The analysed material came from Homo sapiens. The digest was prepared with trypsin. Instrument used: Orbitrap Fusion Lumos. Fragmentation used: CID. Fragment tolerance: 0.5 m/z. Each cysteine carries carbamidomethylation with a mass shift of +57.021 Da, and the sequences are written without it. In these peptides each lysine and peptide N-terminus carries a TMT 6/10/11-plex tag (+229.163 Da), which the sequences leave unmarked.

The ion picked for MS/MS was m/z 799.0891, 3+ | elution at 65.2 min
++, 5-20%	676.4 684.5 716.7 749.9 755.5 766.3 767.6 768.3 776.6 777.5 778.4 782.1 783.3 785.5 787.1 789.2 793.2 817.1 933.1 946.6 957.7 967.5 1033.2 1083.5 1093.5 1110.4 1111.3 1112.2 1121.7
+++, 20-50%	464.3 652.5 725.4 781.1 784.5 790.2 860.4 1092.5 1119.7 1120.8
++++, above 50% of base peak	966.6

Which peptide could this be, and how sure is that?
- TSIQGTEKPTMSPDTSTR - 99%

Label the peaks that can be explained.
464.3 -> y4 | 652.5 -> b8^2+ | 676.4 -> y6 | 725.4 -> y11^2+ | 790.2 -> y12^2+ | 793.2 -> precursor-H2O^3+ | 817.1 -> b11^2+ | 933.1 -> y15^2+ | 946.6 -> b7 | 957.7 -> b14-H2O^2+ | 966.6 -> b14^2+ | 1033.2 -> y17^2+ | 1092.5 -> y10 | 1093.5 -> y10 iso1 | 1111.3 -> b17^2+

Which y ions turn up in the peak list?
y4, y6, y10, y11, y12, y15 and y17.

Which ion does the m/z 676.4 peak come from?
The peak at m/z 676.4 is y6: the last 6 residues (PDTSTR), charge 1+.

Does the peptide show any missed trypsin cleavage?
Zero.